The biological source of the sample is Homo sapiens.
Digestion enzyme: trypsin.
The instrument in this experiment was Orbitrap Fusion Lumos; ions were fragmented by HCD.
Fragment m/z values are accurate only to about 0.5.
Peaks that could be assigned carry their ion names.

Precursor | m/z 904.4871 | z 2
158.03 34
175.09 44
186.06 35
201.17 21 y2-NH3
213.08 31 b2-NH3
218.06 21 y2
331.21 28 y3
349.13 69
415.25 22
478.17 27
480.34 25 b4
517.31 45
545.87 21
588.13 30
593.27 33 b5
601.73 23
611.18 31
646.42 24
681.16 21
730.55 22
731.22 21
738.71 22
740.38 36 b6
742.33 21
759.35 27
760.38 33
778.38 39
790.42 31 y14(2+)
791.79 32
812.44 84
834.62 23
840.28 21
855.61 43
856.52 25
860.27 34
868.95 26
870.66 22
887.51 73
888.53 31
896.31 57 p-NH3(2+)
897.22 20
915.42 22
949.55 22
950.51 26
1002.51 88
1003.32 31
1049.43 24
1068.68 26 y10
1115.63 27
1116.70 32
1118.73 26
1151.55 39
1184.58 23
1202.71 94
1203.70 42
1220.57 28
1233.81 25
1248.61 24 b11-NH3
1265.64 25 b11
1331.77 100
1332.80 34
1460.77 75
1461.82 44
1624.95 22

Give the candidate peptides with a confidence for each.
  TQIHIM(ox)PDTPDIVLAK | 0.99